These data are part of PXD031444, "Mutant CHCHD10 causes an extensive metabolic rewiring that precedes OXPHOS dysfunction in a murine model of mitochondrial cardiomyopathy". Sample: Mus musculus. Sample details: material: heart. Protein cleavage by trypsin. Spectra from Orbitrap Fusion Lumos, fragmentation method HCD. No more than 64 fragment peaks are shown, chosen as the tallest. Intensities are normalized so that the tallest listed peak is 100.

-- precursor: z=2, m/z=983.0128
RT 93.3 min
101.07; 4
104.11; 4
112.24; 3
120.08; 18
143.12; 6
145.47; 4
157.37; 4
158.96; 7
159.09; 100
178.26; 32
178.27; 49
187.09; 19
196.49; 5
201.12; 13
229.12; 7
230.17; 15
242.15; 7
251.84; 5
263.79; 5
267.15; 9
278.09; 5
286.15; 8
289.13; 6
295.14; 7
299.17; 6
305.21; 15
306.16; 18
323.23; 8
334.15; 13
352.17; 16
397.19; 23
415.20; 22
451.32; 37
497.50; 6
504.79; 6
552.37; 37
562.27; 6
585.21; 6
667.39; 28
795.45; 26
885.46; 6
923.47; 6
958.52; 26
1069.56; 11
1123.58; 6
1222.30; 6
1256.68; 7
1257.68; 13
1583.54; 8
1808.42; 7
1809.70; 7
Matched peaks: y1+ (451.32), y2+ (552.37), y3+ (667.39), y4+ (795.45), y5+ (958.52), y8+ (1256.68), b2+ (229.12), b3+ (415.20), b4+ (562.27), y6-NH3+ (1069.56), b3-H2O+ (397.19), a2+ (201.12), int LQ (242.15), int FF-CO (267.15), int VW (286.15), int FF (295.14), int GLQ (299.17), int WF-CO (306.16), int WF (334.15), int FFG (352.17), imm(Q) (101.07), imm(F) (120.08), imm(W) (159.09), whole tag (305.21)
Candidate: EVWFFGLQYQDTK[TMTpro]
Est. probability: 0.99
Modified residues: a TMTpro tag on K13 | Chemical formula: C88[13C]7H134N18[15N]2O25 | Calculated mass: 1964.0005 Da | Mass error: +5.4 ppm | Bonds covered: 9 of 12 | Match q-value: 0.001 | From protein: Moesin (Msn, P26041) | Position in protein: 41-53 | Taxon: Mus musculus | Stretches of unproven order: E1-V2, G6-Q8